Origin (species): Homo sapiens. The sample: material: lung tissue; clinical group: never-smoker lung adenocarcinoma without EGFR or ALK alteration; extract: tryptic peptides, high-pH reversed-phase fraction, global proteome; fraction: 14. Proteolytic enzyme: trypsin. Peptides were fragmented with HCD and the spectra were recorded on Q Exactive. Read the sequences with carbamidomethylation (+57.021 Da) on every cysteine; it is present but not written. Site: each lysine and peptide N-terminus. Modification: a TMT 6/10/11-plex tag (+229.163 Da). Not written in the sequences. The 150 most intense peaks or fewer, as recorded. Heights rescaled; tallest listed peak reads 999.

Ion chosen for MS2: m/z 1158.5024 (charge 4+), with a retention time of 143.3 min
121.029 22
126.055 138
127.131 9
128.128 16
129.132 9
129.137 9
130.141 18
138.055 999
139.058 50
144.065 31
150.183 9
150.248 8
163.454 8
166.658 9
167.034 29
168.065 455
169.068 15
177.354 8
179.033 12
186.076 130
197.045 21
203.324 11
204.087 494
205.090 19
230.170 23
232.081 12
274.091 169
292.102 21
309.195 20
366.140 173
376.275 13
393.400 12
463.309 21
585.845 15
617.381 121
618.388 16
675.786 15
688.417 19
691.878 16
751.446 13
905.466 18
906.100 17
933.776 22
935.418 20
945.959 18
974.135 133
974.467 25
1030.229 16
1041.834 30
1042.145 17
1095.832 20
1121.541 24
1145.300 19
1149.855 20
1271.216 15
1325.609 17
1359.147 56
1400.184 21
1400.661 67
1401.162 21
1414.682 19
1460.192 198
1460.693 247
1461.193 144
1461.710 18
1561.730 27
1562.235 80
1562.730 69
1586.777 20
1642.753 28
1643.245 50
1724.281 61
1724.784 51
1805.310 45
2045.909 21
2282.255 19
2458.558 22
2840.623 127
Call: IN(+1913.68)HCRFDEFFSEGCAPGSK at M+1, probability 90%
Formula: C186[13C]8H299N35[15N]2O88S2 | Theoretical neutral mass: 4628.9710 Da | Bond coverage: 6 of 18 | Source protein: Serotransferrin (TF, P02787) | Organism: Homo sapiens | Observed mass: 4629.980 Da (M+1 peak)
Matched peaks: 376.28 [y1] | 463.31 [y2] | 617.38 [y4] | 309.20 [y4 2+] | 688.42 [y5] | 905.47 [y7] | 1121.54 [y9] | 138.06 [HexNAc fragment] | 144.07 [HexNAc fragment] | 168.07 [HexNAc-2H2O] | 186.08 [HexNAc-H2O] | 204.09 [HexNAc] | 274.09 [NeuAc-H2O] | 292.10 [NeuAc] | 366.14 [HexHexNAc] | 906.10 [Y0 3+] | 1460.19 [Y1 2+] | 1561.73 [Y2 2+] | 230.17 [tag ion] | 127.13 [reporter ion] | 128.13 [reporter ion] | 129.13 [reporter ion] | 129.14 [reporter ion] | 130.14 [reporter ion] | 139.06 [HexNAc fragment isotope] | 169.07 [HexNAc-2H2O isotope] | 205.09 [HexNAc isotope] | 618.39 [y4 isotope] | 1460.69 [Y1 2+ isotope] | 1461.19 [Y1 2+ 2nd isotope] | 1562.24 [Y2 2+ isotope] | 1562.73 [Y2 2+ 2nd isotope]